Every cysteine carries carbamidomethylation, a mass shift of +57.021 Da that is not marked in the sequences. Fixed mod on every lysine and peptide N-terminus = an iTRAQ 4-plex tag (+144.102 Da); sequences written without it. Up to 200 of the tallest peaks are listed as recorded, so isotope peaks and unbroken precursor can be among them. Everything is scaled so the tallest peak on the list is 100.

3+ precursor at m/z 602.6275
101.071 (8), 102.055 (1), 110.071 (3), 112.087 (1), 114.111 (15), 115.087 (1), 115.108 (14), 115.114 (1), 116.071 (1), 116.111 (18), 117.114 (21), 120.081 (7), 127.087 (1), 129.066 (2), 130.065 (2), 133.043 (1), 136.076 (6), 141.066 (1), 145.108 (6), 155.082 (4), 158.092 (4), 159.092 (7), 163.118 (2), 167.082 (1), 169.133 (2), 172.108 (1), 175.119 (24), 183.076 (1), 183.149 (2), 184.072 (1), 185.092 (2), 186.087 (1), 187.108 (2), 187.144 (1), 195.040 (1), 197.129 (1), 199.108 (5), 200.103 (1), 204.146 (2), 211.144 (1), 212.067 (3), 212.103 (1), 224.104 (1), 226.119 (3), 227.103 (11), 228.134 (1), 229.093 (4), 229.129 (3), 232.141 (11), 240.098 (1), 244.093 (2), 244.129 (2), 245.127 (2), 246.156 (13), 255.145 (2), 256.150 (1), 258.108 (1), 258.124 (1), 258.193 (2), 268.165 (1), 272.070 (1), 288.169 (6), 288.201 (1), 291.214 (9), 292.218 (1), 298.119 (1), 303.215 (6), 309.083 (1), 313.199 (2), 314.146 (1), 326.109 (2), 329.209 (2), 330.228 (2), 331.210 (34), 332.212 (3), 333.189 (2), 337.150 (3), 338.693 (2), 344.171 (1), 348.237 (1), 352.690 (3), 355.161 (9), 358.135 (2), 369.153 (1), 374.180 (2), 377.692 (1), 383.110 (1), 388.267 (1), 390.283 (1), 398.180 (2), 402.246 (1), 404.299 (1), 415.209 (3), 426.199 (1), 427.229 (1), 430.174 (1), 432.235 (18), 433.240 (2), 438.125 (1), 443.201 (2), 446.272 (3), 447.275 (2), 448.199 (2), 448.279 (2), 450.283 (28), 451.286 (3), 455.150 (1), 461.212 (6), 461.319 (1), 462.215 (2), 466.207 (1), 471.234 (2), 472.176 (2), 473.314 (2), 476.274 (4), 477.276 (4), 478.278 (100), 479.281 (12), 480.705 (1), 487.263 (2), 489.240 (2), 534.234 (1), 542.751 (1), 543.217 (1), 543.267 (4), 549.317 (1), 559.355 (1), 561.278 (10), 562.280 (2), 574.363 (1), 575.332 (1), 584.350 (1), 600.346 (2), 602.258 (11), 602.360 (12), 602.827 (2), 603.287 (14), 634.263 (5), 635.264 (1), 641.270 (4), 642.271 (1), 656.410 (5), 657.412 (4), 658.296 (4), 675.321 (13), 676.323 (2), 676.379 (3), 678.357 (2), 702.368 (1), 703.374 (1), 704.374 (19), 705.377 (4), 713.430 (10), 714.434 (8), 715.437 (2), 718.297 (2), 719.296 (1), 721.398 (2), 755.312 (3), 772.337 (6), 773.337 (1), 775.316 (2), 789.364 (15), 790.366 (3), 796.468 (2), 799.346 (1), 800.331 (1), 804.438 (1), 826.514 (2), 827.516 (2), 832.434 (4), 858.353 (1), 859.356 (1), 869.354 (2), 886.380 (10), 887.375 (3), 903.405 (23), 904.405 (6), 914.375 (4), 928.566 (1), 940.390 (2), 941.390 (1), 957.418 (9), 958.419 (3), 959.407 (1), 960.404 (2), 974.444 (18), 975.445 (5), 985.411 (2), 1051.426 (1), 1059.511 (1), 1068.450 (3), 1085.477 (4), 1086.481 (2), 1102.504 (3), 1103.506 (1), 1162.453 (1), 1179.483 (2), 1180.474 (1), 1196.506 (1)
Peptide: SVFPEQANNNEWAR (prob. 99%)
PTMs: only the fixed ones | Theoretical neutral mass: 1804.8614 Da | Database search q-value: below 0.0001 | Source protein: 26S proteasome non-ATPase regulatory subunit 3 (Psmd3, P14685) | Protein positions: 270-283 | Species: Mus musculus | Precursor neutral mass: 1804.861 Da | Residues the ladder does not order: none
Peak identities:
478.278,b3
331.210,b2
450.283,a3
175.119,y1
903.405,y7
117.114,tag reporter
704.374,b5
974.444,y8
432.235,y3
116.111,tag reporter
114.111,tag reporter
789.364,y6
115.108,tag reporter
675.321,y5
246.156,y2
479.281,b3 iso1
227.103,int(PE)
232.141,b1
886.380,y7-NH3
561.278,y4
957.418,y8-NH3
355.161,int(PEQ)
101.071,Q immonium
159.092,W immonium
120.081,F immonium
904.405,y7 iso1
772.337,y6-NH3
303.215,a2
145.108,tag ion
199.108,int(PE-CO)
975.445,y8 iso1
1085.477,y9-NH3
658.296,y5-NH3
158.092,y1-NH3
543.267,y4-H2O
832.434,b6
705.377,b5 iso1
229.093,int(NN)
415.209,y3-NH3
790.366,y6 iso1
229.129,y2-NH3
451.286,a3 iso1
676.379,a5
1102.504,y9
337.150,int(PEQ-H2O)
332.212,b2 iso1
958.419,y8-NH3 iso1
433.240,y3 iso1
358.135,int(NNE)
244.093,int(NE)
313.199,b2-H2O
676.323,y5 iso1
204.146,a1
472.176,int(NNNE)
562.280,y4 iso1
245.127,int(FP)
1086.481,y9-NH3 iso1
443.201,y7-H2O 2+
314.146,int(QAN)
112.087,R-NH3 immonium
258.124,int(WA)
200.103,int(QA)
426.199,int(PEQA)
102.055,E immonium
575.332,b4
542.751,y9-H2O 2+
115.114,tag reporter
1103.506,y9 iso1
804.438,a6
172.108,int(QA-CO)
240.098,int(EQ-H2O)
186.087,int(AN)
430.174,int(NEW)
773.337,y6-NH3 iso1
258.108,int(EQ)

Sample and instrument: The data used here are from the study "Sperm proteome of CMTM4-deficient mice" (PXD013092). Sample origin: Mus musculus. Recorded for this sample: material: sperm; itraq mix: Cmtm4 knockout and wild type. Enzymatic digestion was performed using trypsin. MS/MS acquired on Q Exactive.